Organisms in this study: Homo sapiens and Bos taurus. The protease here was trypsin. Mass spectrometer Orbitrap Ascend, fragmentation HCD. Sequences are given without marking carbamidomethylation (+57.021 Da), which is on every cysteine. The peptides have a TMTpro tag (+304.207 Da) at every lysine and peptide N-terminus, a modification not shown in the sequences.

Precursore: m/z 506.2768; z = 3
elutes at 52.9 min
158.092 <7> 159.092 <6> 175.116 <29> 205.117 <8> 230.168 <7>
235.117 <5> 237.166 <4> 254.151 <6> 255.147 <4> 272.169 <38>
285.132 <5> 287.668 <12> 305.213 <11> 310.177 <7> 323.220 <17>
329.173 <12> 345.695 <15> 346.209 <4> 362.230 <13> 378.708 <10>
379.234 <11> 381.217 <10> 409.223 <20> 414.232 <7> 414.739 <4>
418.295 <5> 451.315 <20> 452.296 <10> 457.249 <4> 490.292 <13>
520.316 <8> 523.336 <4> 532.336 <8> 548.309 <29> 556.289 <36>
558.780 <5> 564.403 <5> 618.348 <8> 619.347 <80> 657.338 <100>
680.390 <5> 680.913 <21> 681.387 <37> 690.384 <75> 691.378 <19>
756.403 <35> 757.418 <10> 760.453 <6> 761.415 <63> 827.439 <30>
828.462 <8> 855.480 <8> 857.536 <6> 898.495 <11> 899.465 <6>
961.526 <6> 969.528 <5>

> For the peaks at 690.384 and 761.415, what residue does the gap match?
gap=71.031; residue=alanine (A); residue mass=71.037

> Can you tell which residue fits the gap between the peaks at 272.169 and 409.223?
For a gap of 137.054, the match is histidine (H), with residue mass 137.059.

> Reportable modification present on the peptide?
No reportable modification.

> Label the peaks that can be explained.
158.092 (y1-NH3), 159.092 (immonium W), 175.116 (y1), 205.117 (y3++), 235.117 (internal HP), 255.147 (y2-NH3), 272.169 (y2), 285.132 (internal FH), 305.213 (cleaved tag), 329.173 (y5++), 362.230 (b1), 378.708 (y6++), 409.223 (y3), 414.232 (y7++), 520.316 (a2), 548.309 (b2), 556.289 (y4), 619.347 (b3), 657.338 (y5), 690.384 (b4), 756.403 (y6), 761.415 (b5), 827.439 (y7), 898.495 (y8), 961.526 (b7), 969.528 (y9)

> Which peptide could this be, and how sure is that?
GWAAAVTFHPR (near certain)